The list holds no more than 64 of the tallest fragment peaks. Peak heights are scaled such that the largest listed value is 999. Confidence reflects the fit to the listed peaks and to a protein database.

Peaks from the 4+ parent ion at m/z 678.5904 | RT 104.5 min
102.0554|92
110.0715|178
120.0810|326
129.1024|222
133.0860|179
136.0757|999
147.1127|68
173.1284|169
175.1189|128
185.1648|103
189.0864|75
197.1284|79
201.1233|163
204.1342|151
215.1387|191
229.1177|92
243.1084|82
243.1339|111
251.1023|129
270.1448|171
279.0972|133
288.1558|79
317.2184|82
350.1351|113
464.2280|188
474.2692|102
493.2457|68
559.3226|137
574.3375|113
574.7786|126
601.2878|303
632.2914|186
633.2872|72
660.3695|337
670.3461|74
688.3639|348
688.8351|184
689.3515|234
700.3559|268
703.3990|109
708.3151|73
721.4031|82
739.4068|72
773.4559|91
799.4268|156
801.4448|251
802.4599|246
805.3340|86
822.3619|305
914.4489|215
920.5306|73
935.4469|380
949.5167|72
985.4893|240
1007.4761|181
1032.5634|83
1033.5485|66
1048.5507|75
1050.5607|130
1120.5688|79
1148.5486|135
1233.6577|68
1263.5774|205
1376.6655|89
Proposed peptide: KTESFDNLLSTVIDYADVVHSMAR
Assignment confidence: secure
PTMs: none; Mass error: +1.9 ppm; Share of listed intensity explained: 58%; Bond coverage: 13 of 23; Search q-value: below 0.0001; Protein's organism: Drosophila melanogaster; Measured neutral mass: 2710.332 Da
Annotation: y1 at 175.1189, y4 at 464.2280, y5 at 601.2878, y6 at 700.3559, y7 at 799.4268, y8 at 914.4489, y9 at 985.4893, y9++ at 493.2457, y10 at 1148.5486, y10++ at 574.7786, y11 at 1263.5774, y11++ at 632.2914, y12 at 1376.6655, y12++ at 688.8351, b6 at 708.3151, b7 at 822.3619, b8 at 935.4469, b7-NH3 at 805.3340, internal LS-CO at 173.1284, internal ST at 189.0864, internal LS at 201.1233, internal ID at 229.1177, internal DY-CO at 251.1023, internal STV-H2O at 270.1448, internal DY at 279.0972, internal STV at 288.1558, internal SFD at 350.1351, immonium E at 102.0554, immonium H at 110.0715, immonium F at 120.0810, immonium Y at 136.0757

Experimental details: The sample was prepared from Drosophila melanogaster. Digestion of the proteins employed trypsin. Acquisition: HCD on Q Exactive.